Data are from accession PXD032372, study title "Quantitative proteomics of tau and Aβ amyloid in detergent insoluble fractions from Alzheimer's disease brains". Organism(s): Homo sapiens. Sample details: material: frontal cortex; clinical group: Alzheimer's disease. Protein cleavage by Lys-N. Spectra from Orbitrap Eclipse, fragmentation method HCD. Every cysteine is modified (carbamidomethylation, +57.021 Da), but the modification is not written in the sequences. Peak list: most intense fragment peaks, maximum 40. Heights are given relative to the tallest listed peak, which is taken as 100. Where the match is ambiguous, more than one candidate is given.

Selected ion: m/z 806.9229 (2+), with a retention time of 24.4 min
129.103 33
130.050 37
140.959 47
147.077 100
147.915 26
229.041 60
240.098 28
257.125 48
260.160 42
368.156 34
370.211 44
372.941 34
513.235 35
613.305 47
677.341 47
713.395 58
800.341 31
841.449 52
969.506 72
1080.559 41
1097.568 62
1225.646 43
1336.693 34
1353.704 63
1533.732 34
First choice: KSLQQQQQQQQLQ
Confidence in the match: 99%
Mass error: -1.0 ppm
Intensity explained: 62%
Bond coverage: 7 of 12
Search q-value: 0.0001
Protein's organism: Homo sapiens
Fragment ions:
147.08 → y1
969.51 → b8
1353.70 → b11
1097.57 → b9
713.40 → b6
841.45 → b7
257.13 → internal QQ
677.34 → b11++
370.21 → y3-H2O
1225.65 → b10
260.16 → y2
1080.56 → b9-NH3
130.05 → y1-NH3